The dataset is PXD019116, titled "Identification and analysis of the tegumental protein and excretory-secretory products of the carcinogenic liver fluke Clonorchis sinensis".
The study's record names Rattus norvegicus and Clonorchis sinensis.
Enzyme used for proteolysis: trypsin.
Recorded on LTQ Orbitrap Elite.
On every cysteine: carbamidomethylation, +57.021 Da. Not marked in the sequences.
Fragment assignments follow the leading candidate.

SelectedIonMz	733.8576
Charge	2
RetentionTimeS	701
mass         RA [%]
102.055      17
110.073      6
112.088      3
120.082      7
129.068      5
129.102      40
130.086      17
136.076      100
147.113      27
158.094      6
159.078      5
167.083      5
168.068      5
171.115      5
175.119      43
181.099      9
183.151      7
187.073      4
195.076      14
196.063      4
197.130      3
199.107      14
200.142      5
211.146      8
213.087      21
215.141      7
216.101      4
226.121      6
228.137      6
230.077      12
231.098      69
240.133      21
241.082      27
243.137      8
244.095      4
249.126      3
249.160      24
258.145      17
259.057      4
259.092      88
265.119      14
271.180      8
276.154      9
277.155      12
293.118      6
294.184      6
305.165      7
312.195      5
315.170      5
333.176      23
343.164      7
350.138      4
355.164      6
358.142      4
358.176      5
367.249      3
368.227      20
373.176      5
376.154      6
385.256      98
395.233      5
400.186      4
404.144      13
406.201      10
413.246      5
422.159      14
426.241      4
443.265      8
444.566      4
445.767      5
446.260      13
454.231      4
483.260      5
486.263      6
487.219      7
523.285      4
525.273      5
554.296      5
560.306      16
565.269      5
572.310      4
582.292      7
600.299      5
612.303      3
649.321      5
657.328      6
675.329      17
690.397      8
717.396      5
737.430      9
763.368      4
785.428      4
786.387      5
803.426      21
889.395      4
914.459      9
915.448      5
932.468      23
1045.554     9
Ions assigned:
- a_1, 102.055
- y_1-18, 129.102
- y_1-17, 130.086
- Y immonium, 136.076
- y_1, 147.113
- GE-28 internal, 159.078
- GE internal, 187.073
- DN internal, 230.077
- a_2, 231.098
- b_2-18, 241.082
- YL-28 internal, 249.160
- y_2-18, 258.145
- b_2, 259.092
- y_2, 276.154
- YL internal, 277.155
- y_3-18, 315.170
- y_3, 333.176
- DNLG internal, 400.186
- b_3-18, 404.144
- b_3, 422.159
- y_4, 446.260
- y_9^2, 523.285
- y_5, 560.306
- y_6, 675.329
- y_7, 803.426
- b_7-18, 889.395
- y_8-18, 914.459
- y_8-17, 915.448
- y_8, 932.468
- y_9, 1045.554
ID: EEYLEKDNLGEK
Estimated confidence: secure, 99%
Formula: C63H99N15O25 | Precursor error: +4.8 ppm | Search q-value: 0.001 | From protein: Uncharacterized protein (CSKR_200262, Q8MXC3) | Protein's organism: Clonorchis sinensis | Termini: one end was not made by the enzyme | Residues the ladder does not order: none